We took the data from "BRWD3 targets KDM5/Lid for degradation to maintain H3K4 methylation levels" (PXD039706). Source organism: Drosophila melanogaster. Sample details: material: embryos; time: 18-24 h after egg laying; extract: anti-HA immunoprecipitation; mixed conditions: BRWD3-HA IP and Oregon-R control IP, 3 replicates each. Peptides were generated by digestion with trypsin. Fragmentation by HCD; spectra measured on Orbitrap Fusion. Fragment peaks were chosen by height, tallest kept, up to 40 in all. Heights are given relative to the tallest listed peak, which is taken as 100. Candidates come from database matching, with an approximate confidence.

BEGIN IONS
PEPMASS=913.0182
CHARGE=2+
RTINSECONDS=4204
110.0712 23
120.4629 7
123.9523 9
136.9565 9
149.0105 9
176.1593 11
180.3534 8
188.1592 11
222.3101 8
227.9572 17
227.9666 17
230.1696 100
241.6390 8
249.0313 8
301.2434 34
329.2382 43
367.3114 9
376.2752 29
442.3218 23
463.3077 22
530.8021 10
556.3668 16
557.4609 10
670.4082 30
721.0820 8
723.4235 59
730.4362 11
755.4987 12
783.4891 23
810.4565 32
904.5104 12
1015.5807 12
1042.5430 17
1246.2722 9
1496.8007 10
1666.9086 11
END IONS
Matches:
1. (tmt)-VINNIMTSPYSK(tmt) [secure, 99%]
Modifications: a TMT 6/10/11-plex tag on the N-terminus and a TMT 6/10/11-plex tag on K12
Theoretical neutral mass: 1824.0221 Da
Error: -0.1 ppm
Protein: Tubulin gamma-2 chain (gammaTub37C, P42271)
Position in protein: 73-84
Taxon: Drosophila melanogaster
Measured neutral mass: 1824.022 Da
Residues the ladder does not order: M6-T7, P9-Y10
Peak assignments: 230.17 (intact tag), 301.24 (a1+), 329.24 (b1+), 376.28 (y1+), 442.32 (b2+), 463.31 (y2+), 556.37 (b3+), 670.41 (b4+), 723.42 (y4+), 755.50 (a5+), 783.49 (b5+), 810.46 (y5+), 904.51 (p-NH3++), 1015.58 (b7+), 1042.54 (y7+), 1496.80 (y11+)